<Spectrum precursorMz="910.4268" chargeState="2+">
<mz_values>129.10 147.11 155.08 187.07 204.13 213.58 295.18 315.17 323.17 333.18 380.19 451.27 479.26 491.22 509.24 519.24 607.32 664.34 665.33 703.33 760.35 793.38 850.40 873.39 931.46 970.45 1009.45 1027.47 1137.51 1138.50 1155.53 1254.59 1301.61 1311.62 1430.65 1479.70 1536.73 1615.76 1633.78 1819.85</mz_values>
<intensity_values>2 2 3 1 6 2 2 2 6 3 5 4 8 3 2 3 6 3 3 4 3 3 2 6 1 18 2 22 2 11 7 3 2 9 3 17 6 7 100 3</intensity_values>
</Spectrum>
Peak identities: 129.10 [y1-H2O], 147.11 [y1], 155.08 [int(PG)], 187.07 [b2], 204.13 [y2], 315.17 [y3-H2O], 323.17 [int(PGPA)], 333.18 [y3], 380.19 [int(PGPAG)], 479.26 [int(PGPAGV)], 491.22 [b6-H2O], 509.24 [b6], 519.24 [y5], 665.33 [b8], 703.33 [y7], 760.35 [y8], 793.38 [b9], 850.40 [b10], 873.39 [y9], 970.45 [y10], 1009.45 [y11-H2O], 1027.47 [y11], 1137.51 [y12-H2O], 1138.50 [y12-NH3], 1155.53 [y12], 1254.59 [y13], 1301.61 [b15], 1311.62 [y14], 1479.70 [y16], 1536.73 [y17], 1615.76 [y18-H2O], 1633.78 [y18], 1819.85 [precursor]
Peptide matches:
#1 GEPGPAGVQGPP[Oxidation]GPSGEEGK, moderate, 75%
#2 other, very low, 25%

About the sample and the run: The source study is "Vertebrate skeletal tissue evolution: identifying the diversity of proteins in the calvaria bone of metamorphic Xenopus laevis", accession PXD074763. The sample analysed here came from Xenopus laevis. Experimental condition: material: calvaria bone (frontoparietal); time: stage NF60 (metamorphic tadpole). Digest: trypsin. Source instrument: Q Exactive HF-X. Fragments with a clear isotope pattern were recalculated as singly charged ions.